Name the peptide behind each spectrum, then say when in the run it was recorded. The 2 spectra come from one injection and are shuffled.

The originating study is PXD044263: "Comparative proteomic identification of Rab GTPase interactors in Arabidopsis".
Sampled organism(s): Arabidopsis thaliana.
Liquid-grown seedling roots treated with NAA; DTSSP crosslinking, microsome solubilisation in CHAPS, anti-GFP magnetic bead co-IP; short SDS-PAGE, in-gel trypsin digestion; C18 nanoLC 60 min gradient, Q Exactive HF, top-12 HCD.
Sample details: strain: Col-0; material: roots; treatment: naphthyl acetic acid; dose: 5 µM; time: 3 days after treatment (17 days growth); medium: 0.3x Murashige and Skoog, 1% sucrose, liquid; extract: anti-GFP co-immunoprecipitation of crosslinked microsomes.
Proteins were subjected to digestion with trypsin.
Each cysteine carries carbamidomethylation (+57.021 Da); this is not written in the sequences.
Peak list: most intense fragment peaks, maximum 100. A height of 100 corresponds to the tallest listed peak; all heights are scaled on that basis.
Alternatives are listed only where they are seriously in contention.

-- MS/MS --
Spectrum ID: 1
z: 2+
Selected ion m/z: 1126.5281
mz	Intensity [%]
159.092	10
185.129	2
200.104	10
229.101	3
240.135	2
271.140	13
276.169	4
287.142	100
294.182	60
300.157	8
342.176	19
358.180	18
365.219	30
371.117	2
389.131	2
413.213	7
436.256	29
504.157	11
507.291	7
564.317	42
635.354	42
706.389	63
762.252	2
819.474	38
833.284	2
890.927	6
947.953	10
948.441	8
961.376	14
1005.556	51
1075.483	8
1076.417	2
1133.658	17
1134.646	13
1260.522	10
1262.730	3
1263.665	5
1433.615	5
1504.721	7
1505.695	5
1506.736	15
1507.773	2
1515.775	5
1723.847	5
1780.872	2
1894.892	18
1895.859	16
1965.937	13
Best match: (ac)-MIADGSEDEEKWLAAGAAAFK - confident
Ions assigned:
159.092: Imm-W
185.129: int. IA
200.104: int. AAG
271.140: int. AAGA
276.169: y2-H2O
287.142: b2
294.182: y2
300.157: int. IAD
358.180: b3
365.219: y3
389.131: int. DGSE
436.256: y4
507.291: y5
564.317: y6
635.354: y7
706.389: y8
819.474: y9
947.953: y18++
1005.556: y10
1133.658: y11
1433.615: b12
1894.892: y18
1965.937: y19
RT (min): 88.5

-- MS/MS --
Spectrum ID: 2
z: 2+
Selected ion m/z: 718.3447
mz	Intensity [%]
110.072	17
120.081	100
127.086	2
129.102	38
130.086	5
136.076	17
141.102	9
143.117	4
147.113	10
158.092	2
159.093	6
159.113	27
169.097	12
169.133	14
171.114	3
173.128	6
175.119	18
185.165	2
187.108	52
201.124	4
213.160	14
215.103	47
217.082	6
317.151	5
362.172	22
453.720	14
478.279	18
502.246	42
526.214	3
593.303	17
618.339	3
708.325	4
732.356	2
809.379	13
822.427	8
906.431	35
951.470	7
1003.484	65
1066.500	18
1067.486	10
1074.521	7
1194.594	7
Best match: DVFAPPTDDVFGR - confident
Ions assigned:
120.081: Imm-F
141.102: int. AP-CO
158.092: y1-NH3
169.097: int. AP
175.119: y1
187.108: a2
215.103: b2
217.082: int. TD
362.172: b3
453.720: y8++
478.279: y4
502.246: y9++
526.214: int. PPTDD
593.303: y5
708.325: y6
809.379: y7
906.431: y8
1003.484: y9
1074.521: y10
RT (min): 68.7